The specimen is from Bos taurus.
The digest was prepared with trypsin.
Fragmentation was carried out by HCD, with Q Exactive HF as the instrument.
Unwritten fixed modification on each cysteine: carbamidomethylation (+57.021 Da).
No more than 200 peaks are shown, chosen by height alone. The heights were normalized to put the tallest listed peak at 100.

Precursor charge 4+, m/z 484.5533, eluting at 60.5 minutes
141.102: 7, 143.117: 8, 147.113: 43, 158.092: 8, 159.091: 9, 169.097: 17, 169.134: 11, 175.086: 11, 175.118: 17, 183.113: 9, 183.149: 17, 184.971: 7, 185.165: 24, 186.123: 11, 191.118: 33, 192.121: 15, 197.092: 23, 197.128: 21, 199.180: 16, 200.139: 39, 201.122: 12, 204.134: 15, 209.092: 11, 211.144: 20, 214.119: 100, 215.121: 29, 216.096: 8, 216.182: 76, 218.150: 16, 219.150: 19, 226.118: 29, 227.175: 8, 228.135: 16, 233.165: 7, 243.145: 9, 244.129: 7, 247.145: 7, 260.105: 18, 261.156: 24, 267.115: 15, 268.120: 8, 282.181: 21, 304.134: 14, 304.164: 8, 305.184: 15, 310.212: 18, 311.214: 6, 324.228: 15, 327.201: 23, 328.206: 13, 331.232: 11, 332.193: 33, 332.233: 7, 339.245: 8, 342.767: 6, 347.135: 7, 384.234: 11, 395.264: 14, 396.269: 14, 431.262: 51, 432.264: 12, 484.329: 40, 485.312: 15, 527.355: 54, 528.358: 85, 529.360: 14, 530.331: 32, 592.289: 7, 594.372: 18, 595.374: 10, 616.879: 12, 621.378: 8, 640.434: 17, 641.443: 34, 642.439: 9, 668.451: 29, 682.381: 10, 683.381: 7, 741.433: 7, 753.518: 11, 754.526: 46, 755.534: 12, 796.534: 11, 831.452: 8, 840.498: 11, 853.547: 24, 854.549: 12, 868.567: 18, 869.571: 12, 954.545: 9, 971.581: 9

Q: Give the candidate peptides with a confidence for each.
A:
1. NLRPLFVNKPLIVVANK (confidence 99%)

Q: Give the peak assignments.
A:
y4: 431.26
y1: 147.11
a2: 200.14
y3: 332.19
y5: 530.33
y2: 261.16
y8: 853.55
b5: 594.37
b2: 228.14
internal PLI: 324.23
y8 iso1: 854.55
y4 iso1: 432.26
b3: 384.23
b7: 840.50
b5 iso1: 595.37
y2-H2O: 243.15
b8: 954.55
y2-NH3: 244.13
b6: 741.43

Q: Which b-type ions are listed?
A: b2, b3, b5, b6, b7 and b8.

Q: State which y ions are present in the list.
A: y1, y2, y3, y4, y5 and y8.

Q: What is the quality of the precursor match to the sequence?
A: The error is +0.6 ppm, given a calculated m/z of 484.5530.

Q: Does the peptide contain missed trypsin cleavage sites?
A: No.